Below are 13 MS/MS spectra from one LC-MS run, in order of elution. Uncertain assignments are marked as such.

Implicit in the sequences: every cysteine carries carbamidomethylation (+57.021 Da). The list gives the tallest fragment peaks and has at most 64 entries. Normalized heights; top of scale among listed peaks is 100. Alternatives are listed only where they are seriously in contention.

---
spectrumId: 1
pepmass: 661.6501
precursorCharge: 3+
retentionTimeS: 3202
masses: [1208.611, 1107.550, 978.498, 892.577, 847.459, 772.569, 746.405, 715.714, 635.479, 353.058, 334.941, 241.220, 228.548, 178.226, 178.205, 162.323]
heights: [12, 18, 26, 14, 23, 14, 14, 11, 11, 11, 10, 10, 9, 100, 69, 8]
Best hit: QTEDLTSTEMTEK(+114.04)SIR
ID confidence: high, 90%
Bonds covered: 5 of 15; Source protein: Centromere protein P (CENPP, Q6IPU0); Species: Homo sapiens; Stretches of unproven order: Q1-S7, E12-R16
Peaks accounted for: 746.405 = y5+ | 847.459 = y6+ | 978.498 = y7+ | 1107.550 = y8+ | 1208.611 = y9+

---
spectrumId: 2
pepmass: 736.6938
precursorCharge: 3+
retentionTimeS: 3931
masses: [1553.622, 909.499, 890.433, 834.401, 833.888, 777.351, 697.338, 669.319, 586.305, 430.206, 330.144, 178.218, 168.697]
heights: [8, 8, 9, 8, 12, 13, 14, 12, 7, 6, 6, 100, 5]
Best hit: SGANVLICGPNGCGK(+114.04)SSLFR
ID confidence: high, 90%
Bonds covered: 5 of 19; Source protein: ATP-binding cassette sub-family D member 3 (ABCD3, P28288); Species: Homo sapiens; Stretches of unproven order: S1-N4, G9-R20
Peaks accounted for: 330.144 = b4+ | 697.338 = y12++ | 777.351 = y13++ | 833.888 = y14++ | 890.433 = y15++

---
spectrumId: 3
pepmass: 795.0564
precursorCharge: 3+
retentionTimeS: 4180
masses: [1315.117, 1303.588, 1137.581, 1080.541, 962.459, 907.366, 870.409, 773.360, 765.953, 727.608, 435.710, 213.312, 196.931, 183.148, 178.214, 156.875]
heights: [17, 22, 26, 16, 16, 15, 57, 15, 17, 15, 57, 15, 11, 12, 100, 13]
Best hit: GK(+114.04)TSLDTSNDLGPLPPGWEER
ID confidence: low, 60%
Peaks accounted for: 435.710 = y7++ | 773.360 = y6+ | 870.409 = y7+ | 1080.541 = y9+ | 1137.581 = y10+ | 1303.588 = b12+

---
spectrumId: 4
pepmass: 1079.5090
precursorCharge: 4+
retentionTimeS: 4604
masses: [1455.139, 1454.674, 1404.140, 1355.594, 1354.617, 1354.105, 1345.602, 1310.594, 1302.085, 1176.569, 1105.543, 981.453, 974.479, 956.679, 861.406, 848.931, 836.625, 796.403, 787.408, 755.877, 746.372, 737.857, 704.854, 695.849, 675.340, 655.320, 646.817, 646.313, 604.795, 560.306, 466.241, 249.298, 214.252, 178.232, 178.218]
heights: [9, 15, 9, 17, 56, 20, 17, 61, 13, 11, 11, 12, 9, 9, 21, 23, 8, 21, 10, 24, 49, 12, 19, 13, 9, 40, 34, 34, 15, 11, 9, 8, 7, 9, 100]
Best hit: TNHIGHTGYLNTVTVSPDGSLCASGGK(+114.04)DGQAMLWDLNEGK
ID confidence: high, 90%
Bonds covered: 12 of 39; Source protein: Small ribosomal subunit protein RACK1 (RACK1, P63244); Species: Homo sapiens; Stretches of unproven order: T1-I4, G5-Y9, L10-N11, T14-V15, P17-Q30, M32-L33, L36-K40
Peaks accounted for: 466.241 = b4+ | 560.306 = y5+ | 604.795 = b11++ | 646.313 = b12-H2O++ | 646.817 = b12-H2O++ 13C | 655.320 = b12++ | 675.340 = y6+ | 695.849 = b13-H2O++ | 704.854 = b13++ | 746.372 = b14-H2O++ | 796.403 = b15-NH3++ | 861.406 = y7+ | 981.453 = b9+ | 1105.543 = y9+ | 1176.569 = y10+ | 1302.085 = y24-NH3++ | 1310.594 = y24++ | 1345.602 = y25-NH3++ | 1354.105 = y25++ | 1354.617 = y25++ 13C

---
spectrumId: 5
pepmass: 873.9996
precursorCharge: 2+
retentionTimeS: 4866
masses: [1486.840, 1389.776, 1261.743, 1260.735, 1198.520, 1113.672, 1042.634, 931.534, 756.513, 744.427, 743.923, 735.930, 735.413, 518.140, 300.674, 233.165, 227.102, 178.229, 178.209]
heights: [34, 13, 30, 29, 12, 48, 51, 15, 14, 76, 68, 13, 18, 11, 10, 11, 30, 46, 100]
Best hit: FLPEFAGTQLK(+114.04)ILR
ID confidence: high, 90%
Bonds covered: 6 of 13; Source protein: DNA-(apurinic or apyrimidinic site) endonuclease 2 (APEX2, Q9UBZ4); Species: Homo sapiens; Stretches of unproven order: F1-L2, G7-Q9, L10-R14
Peaks accounted for: 227.102 = int(PE) | 233.165 = a2+ | 735.413 = y12-NH3++ | 743.923 = y12++ | 744.427 = y12++ 13C | 756.513 = y5+ | 1042.634 = y8+ | 1113.672 = y9+ | 1260.735 = y10+ | 1261.743 = y10+ 13C | 1389.776 = y11+ | 1486.840 = y12+

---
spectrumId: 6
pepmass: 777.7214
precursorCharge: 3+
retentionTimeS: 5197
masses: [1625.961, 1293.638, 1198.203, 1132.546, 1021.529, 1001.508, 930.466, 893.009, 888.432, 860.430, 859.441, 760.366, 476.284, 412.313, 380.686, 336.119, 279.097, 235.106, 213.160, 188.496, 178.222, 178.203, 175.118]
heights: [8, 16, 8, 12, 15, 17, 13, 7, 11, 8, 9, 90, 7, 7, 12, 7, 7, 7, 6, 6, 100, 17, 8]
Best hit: GDCTVLK(+114.04)PTLMAAVPEIMDR
ID confidence: high, 90%
Bonds covered: 8 of 19; Source protein: Long-chain-fatty-acid--CoA ligase 4 (ACSL4, O60488); Species: Homo sapiens; Stretches of unproven order: G1-K7, P8-L10, P15-M18
Peaks accounted for: 175.118 = y1+ | 213.160 = int(VL) | 380.686 = y6++ | 760.366 = y6+ | 859.441 = y7+ | 860.430 = a7+ | 888.432 = b7+ | 930.466 = y8+ | 1001.508 = y9+ | 1021.529 = b18++ | 1132.546 = y10+

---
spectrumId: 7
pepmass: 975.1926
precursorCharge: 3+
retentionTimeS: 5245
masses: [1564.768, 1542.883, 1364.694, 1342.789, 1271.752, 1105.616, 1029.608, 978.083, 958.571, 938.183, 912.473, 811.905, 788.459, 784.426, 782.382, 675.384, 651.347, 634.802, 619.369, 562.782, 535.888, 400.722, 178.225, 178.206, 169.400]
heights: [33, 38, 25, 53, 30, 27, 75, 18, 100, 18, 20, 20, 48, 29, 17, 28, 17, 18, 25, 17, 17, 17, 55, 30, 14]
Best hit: TAIHEVMEQQTISIAK(+114.04)AGILTTLNAR
ID confidence: high, 90%
Bonds covered: 10 of 25; Source protein: DNA replication licensing factor MCM7 (MCM7, P33993); Species: Homo sapiens; Stretches of unproven order: T1-V6, E8-T11, S13-I14, G18-I19, T21-R26
Peaks accounted for: 634.802 = b11++ | 651.347 = b6+ | 675.384 = y6+ | 782.382 = b7+ | 788.459 = y7+ | 958.571 = y9+ | 1029.608 = y10+ | 1271.752 = y11+ | 1342.789 = y12+ | 1542.883 = y14+ | 1564.768 = b14-NH3+

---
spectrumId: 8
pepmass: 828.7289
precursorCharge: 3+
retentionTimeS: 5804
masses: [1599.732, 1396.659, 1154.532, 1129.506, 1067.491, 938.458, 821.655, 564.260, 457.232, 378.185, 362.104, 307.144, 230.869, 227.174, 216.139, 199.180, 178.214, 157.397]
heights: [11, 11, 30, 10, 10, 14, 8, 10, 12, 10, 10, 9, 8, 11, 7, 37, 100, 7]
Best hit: LIDDMVAQAMK(+114.04)SEGGFIWACK
ID confidence: high, 90%
Bonds covered: 9 of 20; Source protein: Isocitrate dehydrogenase [NADP] cytoplasmic (IDH1, O75874); Species: Homo sapiens; Stretches of unproven order: M5-M10, G14-I17, C20-K21
Peaks accounted for: 199.180 = a2+ | 227.174 = b2+ | 307.144 = y2+ | 362.104 = int(DDM) | 378.185 = y3+ | 457.232 = b4+ | 564.260 = y4+ | 938.458 = y8+ | 1067.491 = y9+ | 1129.506 = y19++ | 1154.532 = y10+ | 1396.659 = y11+

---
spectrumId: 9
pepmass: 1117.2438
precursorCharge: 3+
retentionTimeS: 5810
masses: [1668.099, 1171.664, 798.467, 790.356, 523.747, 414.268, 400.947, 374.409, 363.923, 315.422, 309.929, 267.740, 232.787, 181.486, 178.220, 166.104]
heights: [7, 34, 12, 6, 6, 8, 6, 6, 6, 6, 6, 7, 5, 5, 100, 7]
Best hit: MAAQIIGNMYSLTDQK(+114.04)DLAPYLPSVTPGLK
ID confidence: low, 60%
Peaks accounted for: 414.268 = y4+ | 798.467 = y8+ | 1171.664 = y11+

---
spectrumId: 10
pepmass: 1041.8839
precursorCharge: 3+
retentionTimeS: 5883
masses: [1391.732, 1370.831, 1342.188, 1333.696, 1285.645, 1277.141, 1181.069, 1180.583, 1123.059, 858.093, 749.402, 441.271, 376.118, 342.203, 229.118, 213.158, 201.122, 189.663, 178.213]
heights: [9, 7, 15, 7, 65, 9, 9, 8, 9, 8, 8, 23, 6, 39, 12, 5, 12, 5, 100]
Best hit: DILVLPLDLTDTGSHEAATK(+114.04)AVLQEFGR
ID confidence: high, 90%
Bonds covered: 7 of 27; Source protein: Dehydrogenase/reductase SDR family member 7 (DHRS7, Q9Y394); Species: Homo sapiens; Stretches of unproven order: D1-I2, P6-L7, L9-V22, L23-R28
Peaks accounted for: 201.122 = a2+ | 213.158 = int(LV) | 229.118 = b2+ | 342.203 = b3+ | 441.271 = b4+ | 749.402 = y6+ | 1123.059 = y20++ | 1180.583 = y21++ | 1277.141 = y23-NH3++ | 1285.645 = y23++ | 1342.188 = y24++ | 1391.732 = y25++

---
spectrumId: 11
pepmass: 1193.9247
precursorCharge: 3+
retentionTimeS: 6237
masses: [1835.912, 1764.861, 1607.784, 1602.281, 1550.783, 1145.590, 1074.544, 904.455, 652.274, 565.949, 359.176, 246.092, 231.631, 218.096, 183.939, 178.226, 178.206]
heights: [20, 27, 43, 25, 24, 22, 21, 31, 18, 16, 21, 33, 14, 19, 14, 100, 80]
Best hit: NMITGTSQADCAVLIVAAGVGEFEAGISK(+114.04)NGQTR
ID confidence: low, 60%
Peaks accounted for: 218.096 = a2+ | 246.092 = b2+ | 359.176 = b3+ | 904.455 = y7+ | 1074.544 = y9+ | 1145.590 = y10+ | 1550.783 = y13+ | 1602.281 = y31-H2O++ | 1607.784 = y14+

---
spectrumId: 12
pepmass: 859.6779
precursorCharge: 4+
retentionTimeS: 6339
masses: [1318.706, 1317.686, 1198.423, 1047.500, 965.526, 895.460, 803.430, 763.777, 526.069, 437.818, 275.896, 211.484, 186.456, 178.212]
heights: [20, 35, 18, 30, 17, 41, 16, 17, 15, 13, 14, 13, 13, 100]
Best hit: AFKDIDIEDLEELDPDFIMAK(+114.04)QVEQLEK
ID confidence: low, 55%
Lower-ranked matches: AFKDIDIEDLEELDPDFIMAKQVEQLEK(+114.04) (very low, 5%)
Peaks accounted for for the leading candidate: 803.430 = b7+ | 895.460 = y14++ | 1047.500 = b9+ | 1317.686 = y10+

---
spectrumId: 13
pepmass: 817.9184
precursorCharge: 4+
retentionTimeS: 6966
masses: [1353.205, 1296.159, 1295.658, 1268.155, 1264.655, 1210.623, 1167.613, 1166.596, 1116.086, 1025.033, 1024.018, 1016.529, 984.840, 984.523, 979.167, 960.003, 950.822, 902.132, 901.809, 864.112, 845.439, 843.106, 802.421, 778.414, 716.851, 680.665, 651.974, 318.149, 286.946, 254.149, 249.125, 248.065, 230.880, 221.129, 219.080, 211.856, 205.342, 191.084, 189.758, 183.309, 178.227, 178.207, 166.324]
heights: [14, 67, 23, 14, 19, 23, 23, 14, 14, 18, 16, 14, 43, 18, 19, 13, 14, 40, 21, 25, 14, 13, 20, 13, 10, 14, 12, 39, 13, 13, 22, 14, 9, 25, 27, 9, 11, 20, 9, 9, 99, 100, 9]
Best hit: M(+15.99)AVTFIGNSTAIQELFKRISEQFTAM(+15.99)FR
ID confidence: high, 90%
Bonds covered: 9 of 27; Source protein: Tubulin beta chain (TUBB, P07437); Species: Homo sapiens; Stretches of unproven order: M1-A2, G7-S9, A11-I12, E14-R28
Peaks accounted for: 191.084 = a2+ | 219.080 = b2+ | 254.149 = b3-CH4SO+ | 318.149 = b3+ | 864.112 = y22+++ | 901.809 = y23+++ | 950.822 = y24+++ | 960.003 = y15++ | 984.523 = y25+++ | 1024.018 = y16++ | 1116.086 = y18++ | 1166.596 = y19++ | 1295.658 = y22++ | 1296.159 = y22++ 13C

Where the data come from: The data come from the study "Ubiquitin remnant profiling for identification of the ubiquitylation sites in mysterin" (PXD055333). The sample is from Homo sapiens. Recorded for this sample: strain: HEK293T; material: cells; genotype: mysterin RING finger and RZ finger mutant (H4014N/H4509A) overexpression; extract: K-ε-GG ubiquitin remnant peptide enrichment. Peptides were generated by digestion with trypsin. Fragmentation: HCD; instrument: Orbitrap Fusion Lumos.